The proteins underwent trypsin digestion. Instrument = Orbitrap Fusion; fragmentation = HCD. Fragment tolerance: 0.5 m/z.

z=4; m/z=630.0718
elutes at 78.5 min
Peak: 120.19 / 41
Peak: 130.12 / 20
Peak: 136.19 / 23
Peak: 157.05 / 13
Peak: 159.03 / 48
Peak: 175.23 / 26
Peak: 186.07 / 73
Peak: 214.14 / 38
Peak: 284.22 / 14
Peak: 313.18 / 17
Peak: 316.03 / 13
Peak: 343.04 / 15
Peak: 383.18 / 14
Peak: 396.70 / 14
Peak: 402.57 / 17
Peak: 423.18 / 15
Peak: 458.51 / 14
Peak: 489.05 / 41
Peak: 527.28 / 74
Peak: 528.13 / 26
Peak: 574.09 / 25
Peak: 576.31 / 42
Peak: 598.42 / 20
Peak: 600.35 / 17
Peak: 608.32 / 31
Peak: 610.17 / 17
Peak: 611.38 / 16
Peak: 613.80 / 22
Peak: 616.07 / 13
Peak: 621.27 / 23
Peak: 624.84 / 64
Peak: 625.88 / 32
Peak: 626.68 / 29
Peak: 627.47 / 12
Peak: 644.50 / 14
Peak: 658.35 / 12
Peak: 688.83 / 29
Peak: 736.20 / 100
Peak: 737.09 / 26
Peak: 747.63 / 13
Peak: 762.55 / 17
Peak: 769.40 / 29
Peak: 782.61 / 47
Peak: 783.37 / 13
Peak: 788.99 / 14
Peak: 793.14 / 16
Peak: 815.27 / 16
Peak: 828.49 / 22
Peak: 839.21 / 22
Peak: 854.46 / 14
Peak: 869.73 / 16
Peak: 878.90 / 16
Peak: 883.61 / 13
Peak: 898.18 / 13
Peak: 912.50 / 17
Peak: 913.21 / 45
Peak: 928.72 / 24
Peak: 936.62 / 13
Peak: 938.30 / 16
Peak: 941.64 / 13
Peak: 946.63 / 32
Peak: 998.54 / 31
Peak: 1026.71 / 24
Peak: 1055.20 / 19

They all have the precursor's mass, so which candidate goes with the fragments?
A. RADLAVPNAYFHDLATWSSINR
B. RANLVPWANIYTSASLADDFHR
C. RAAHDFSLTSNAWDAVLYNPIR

RADLAVPNAYFHDLATWSSINR, listed as A.

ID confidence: 0.99
Ions assigned: 120.19: immonium F | 136.19: immonium Y | 157.05: y1-H2O | 159.03: immonium W | 175.23: y1 | 343.04: b3 | 489.05: y4 | 527.28: b5 | 528.13: b5+i | 576.31: y5 | 608.32: b6-H2O | 610.17: b11(2+) | 736.20: b13(2+) | 762.55: y6 | 878.90: b16(2+) | 898.18: y15(2+) | 946.63: y16(2+)